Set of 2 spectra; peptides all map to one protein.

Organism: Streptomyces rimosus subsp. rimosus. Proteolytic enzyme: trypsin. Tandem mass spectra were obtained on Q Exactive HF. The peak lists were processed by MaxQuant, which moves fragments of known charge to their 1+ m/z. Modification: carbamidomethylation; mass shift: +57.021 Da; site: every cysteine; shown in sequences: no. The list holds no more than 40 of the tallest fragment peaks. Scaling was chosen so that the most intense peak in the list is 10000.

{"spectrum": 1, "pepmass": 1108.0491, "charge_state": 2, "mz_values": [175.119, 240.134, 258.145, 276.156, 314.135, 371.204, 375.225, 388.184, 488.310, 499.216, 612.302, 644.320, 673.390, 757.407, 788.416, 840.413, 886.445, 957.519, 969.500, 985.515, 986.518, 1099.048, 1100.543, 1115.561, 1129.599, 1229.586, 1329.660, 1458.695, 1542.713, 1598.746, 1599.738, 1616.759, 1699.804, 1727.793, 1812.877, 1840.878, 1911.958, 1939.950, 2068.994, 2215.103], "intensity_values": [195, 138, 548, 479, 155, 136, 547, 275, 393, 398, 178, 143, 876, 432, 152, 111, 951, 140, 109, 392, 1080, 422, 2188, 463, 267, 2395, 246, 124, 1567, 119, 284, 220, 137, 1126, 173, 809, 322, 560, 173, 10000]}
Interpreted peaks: 276.156 y2 +EK, 375.225 y3 +V, 488.310 y4 +L, 673.390 y6 +GQ, 788.416 y7 +D, 986.518 y9 +PT, 1115.561 y10 +E, 1329.660 y12 +VD, 1458.695 y13 +E, 371.204 b3 +VRD, 644.320 b5 +CL, 757.407 b6 +L, 886.445 b7 +E, 985.515 b8 +V, 1100.543 b9 +D, 1229.586 b10 +E, 1542.713 b13 +PTD, 1599.738 b14 +G, 1727.793 b15 +Q, 1840.878 b16 +L, 1939.950 b17 +V, 2068.994 b18 +E, 258.145 y2-H2O, 969.500 y9-NH3, 957.519 a8, 1699.804 a15, 1812.877 a16, 1911.958 a17, 1099.048 precursor-H2O^2+, 2215.103 precursor, 314.135 internal PTD, 499.216 internal PTDGQ, 612.302 internal PTDGQL
Candidates:
- VRDCLLEVDEPTDGQLVEK - 0.99

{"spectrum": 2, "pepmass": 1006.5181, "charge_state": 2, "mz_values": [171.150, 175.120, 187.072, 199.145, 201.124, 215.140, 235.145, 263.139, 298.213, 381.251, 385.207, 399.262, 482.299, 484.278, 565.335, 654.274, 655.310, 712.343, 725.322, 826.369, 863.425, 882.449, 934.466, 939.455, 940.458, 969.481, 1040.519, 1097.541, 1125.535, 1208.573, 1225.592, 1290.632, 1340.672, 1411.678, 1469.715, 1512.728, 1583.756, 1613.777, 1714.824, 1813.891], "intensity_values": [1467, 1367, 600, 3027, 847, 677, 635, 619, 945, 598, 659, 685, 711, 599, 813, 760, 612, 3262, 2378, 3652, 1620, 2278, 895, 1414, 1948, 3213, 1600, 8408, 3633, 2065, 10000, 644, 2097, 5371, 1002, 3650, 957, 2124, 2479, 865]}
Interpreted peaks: 175.120 y1 +R, 712.343 y6, 882.449 y8 +GI, 969.481 y9 +S, 1040.519 y10 +A, 1097.541 y11 +G, 1225.592 y12 +Q, 1411.678 y13 +W, 1512.728 y14 +T, 1613.777 y15 +T, 1714.824 y16 +T, 1813.891 y17 +V, 199.145 b2 +VV, 298.213 b3 +V, 399.262 b4 +T, 1208.573 y12-NH3, 381.251 b4-H2O, 482.299 b5-H2O, 171.150 a2, 201.124 internal VT
Candidates:
- VVVTTTWQGASGIGGFFER - 0.99

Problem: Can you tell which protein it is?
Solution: Polyketide cyclase / dehydrase and lipid transport (SRIMR7_07185, A0ABY3YVW3).

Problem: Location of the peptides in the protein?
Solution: VRDCLLEVDEPTDGQLVEK (65-83), VVVTTTWQGASGIGGFFER (105-123).

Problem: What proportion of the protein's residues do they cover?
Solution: 38 of 148 residues; coverage 26%.